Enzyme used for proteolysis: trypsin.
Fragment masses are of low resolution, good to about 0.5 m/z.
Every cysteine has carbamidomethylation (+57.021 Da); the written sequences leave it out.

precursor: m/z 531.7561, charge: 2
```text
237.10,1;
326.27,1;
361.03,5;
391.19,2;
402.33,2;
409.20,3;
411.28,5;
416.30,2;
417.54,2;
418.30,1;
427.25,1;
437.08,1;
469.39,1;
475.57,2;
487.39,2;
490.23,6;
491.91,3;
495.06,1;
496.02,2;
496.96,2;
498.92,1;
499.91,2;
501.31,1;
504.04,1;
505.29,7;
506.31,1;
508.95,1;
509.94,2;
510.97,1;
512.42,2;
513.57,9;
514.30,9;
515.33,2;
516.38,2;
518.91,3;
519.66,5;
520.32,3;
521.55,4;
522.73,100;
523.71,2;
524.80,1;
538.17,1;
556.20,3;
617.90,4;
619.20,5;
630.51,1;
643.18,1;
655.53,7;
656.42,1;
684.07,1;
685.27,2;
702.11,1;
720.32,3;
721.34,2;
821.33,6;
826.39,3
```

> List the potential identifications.
QITTEEGER (prob. 0.99)

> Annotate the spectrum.
411.28 (y7^2+), 490.23 (y4), 522.73 (precursor-H2O^2+), 556.20 (b5-NH3), 619.20 (y5), 720.32 (y6), 821.33 (y7)

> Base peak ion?
That's precursor-H2O^2+ at m/z 522.73, in other words the whole peptide after loss of water.

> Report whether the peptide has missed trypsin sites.
No missed cleavages.

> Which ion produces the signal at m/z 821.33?
The signal at m/z 821.33 corresponds to y7, namely the last 7 residues (TTEEGER), charge 1+.